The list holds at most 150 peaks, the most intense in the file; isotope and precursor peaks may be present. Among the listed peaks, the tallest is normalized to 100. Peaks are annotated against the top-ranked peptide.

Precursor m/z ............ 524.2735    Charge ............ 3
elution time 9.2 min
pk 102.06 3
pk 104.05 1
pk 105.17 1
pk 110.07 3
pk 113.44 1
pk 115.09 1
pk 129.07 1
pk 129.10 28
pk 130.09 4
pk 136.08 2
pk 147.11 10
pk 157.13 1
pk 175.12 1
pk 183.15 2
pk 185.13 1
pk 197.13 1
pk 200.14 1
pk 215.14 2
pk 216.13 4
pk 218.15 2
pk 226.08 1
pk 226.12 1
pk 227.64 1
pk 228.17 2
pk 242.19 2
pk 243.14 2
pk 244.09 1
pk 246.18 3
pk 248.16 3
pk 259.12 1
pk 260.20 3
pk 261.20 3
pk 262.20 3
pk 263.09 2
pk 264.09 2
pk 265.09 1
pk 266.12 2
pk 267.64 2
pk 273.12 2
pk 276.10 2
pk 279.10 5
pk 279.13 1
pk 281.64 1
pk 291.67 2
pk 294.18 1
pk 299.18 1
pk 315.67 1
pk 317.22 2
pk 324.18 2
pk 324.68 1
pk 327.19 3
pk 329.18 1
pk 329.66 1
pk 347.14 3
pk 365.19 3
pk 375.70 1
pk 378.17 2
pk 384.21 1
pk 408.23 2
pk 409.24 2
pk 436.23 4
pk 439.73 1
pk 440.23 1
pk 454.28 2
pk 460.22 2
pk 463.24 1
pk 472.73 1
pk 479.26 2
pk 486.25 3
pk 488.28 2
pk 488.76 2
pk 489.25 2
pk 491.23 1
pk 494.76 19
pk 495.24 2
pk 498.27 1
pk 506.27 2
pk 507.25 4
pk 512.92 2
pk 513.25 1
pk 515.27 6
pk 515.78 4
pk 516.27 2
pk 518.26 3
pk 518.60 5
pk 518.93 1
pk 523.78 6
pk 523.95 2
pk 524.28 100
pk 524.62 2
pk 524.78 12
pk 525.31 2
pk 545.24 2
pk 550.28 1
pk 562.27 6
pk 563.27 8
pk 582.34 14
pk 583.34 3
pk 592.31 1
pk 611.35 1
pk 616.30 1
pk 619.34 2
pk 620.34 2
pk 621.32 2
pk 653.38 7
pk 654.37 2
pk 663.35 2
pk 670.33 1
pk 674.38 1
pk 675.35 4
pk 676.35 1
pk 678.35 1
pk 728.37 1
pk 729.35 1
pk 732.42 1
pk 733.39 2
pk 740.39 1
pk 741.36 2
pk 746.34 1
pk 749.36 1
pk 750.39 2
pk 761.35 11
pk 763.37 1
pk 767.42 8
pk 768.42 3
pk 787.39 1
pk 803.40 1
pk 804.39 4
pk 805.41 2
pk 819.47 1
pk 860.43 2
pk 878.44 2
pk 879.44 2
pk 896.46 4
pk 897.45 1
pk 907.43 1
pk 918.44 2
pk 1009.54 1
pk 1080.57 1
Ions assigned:
147.11 y1 +K
218.15 y2 +A
317.22 y3 +V
454.28 y4 +H
227.64 y4 2+
582.34 y6 +GA
291.67 y6 2+
653.38 y7 +A
327.19 y7 2+
767.42 y8 +N
384.21 y8 2+
896.46 y9 +E
1009.54 y10 +L
678.35 y13 2+ +M(ox)QA
216.13 b2 +SK
491.23 b4 +M(ox)Q
562.27 b5 +A
281.64 b5 2+
675.35 b6 +L
804.39 b7 +E
918.44 b8 +N
495.24 b9 2+ +A
129.10 y1-H2O
130.09 y1-NH3
200.14 y2-H2O
750.39 y8-NH3
375.70 y8-NH3 2+
878.44 y9-H2O
879.44 y9-NH3
439.73 y9-H2O 2+
440.23 y9-NH3 2+
733.39 y14-H2O 2+
498.27 b5-CH4SO
545.24 b5-NH3
273.12 b5-NH3 2+
611.35 b6-CH4SO
329.66 b6-NH3 2+
518.26 prec-H2O 3+
518.60 prec-NH3 3+
266.12 int. GAH
347.14 int. M(ox)QA
365.19 int. GAHV
460.22 int. M(ox)QAL
102.06 imm. E
104.05 imm. M
110.07 imm. H
583.34 y6 isotope
654.37 y7 isotope
676.35 b6 isotope
768.42 y8 isotope
Putative peptide: SKM(ox)QALENAGAHVAK
How sure: near certain
PTMs: oxidation on M3
Calculated mass: 1569.7933 Da
Precursor error: +3.4 ppm
Bond coverage: 11 of 14
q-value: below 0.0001
Protein match: Succinate--CoA ligase [ADP-forming] subunit alpha (sucD, Q6LYN5)
Residues: 261-275
Neutral mass: 1569.799 Da
Residues the ladder does not order: S1-K2, M3-Q4, G10-A11

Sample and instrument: Organisms in this study: Nitratidesulfovibrio vulgaris str. Hildenborough and Methanococcus maripaludis S2. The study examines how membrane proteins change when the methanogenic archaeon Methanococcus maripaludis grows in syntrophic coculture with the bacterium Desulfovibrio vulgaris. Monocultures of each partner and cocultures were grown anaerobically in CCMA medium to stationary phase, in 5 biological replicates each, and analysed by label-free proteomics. The sample: treatment: monoculture; material: whole cells; medium: CCMA medium, anaerobic, 37 °C; time: stationary phase. The proteins underwent trypsin digestion. The mass spectrometer used was Orbitrap Exploris 480, with HCD as the fragmentation method.